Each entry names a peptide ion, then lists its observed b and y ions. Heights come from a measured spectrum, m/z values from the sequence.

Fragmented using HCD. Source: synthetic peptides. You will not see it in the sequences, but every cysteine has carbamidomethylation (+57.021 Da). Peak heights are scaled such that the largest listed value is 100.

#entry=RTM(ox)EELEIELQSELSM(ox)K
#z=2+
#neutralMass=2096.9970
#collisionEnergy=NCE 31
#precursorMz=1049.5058
ProductMz|RA|ion
147.113|25|y1
294.148|53|y2
381.180|82|y3
494.264|59|y4
534.234|12|b4
574.269|36|b9(2+)
623.307|13|y5
630.811|22|b10(2+)
663.277|13|b5
710.339|43|y6
738.356|12|b12(2+)
776.361|28|b6
838.398|28|y7
905.403|51|b7
951.482|31|y8
1018.487|86|b8
1080.524|26|y9
1147.530|100|b9
1260.614|54|b10
1388.673|59|b11
1717.831|32|b14
//

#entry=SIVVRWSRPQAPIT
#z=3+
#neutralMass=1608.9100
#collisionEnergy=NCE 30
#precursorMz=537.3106
ProductMz|RA|ion
120.066|47|y1
201.123|9|b2
300.192|2|b3
330.202|2|y3
492.791|1|b8(2+)
541.317|8|b9(2+)
605.346|6|b10(2+)
640.865|100|b11(2+)
655.870|5|y11(2+)
689.391|10|b12(2+)
705.404|40|y12(2+)
745.933|88|b13(2+)
//

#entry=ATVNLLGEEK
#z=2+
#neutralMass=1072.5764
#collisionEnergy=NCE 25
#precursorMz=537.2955
ProductMz|RA|ion
147.113|5|y1
173.092|40|b2
272.160|3|b3
276.155|10|y2
386.203|8|b4
401.719|2|y7(2+)
405.198|4|y3
451.253|28|y8(2+)
462.219|52|y4
499.287|12|b5
501.777|9|y9(2+)
575.304|57|y5
612.372|4|b6
688.388|30|y6
802.430|100|y7
901.499|74|y8
1002.547|5|y9
//